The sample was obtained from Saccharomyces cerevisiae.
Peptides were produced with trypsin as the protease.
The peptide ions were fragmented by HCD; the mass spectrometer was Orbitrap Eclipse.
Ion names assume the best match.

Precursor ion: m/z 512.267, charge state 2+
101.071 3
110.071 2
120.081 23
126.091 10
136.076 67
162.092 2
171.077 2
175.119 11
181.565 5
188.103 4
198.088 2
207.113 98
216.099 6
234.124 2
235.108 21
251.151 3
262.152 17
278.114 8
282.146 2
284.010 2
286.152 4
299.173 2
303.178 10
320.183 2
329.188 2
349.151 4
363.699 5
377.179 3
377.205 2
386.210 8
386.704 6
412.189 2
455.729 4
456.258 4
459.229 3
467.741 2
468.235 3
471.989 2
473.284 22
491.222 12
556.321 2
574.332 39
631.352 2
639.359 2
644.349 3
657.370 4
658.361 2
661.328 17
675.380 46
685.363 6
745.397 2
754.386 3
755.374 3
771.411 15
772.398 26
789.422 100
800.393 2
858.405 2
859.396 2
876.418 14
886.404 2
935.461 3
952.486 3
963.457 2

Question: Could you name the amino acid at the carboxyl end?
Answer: Arginine (R).

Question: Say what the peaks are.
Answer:
y1 +R	175.119
y2 +Q	303.178
y3 +K[+42.0106]	473.284
y4 +T	574.332
y5 +T	675.380
y6 +N	789.422
y7 +Y	952.486
b2 +AY	235.108
b3 +N	349.151
y2-NH3	286.152
y3-NH3	456.258
y4-H2O	556.321
y5-H2O	657.370
y5-H2O 2+	329.188
y6-H2O	771.411
y6-NH3	772.398
y6-H2O 2+	386.210
y6-NH3 2+	386.704
y7-NH3	935.461
y7-H2O 2+	467.741
y7-NH3 2+	468.235
a2	207.113
internal NT-CO	188.103
internal NT-H2O	198.088
internal NT	216.099
internal YN	278.114
internal K[+42.0106]Q	299.173
imm. Q	101.071
imm. K(ac)-NH3	126.091
imm. Y	136.076

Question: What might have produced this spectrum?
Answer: AYNTTK[+42.0106]QR
Match probability: 99%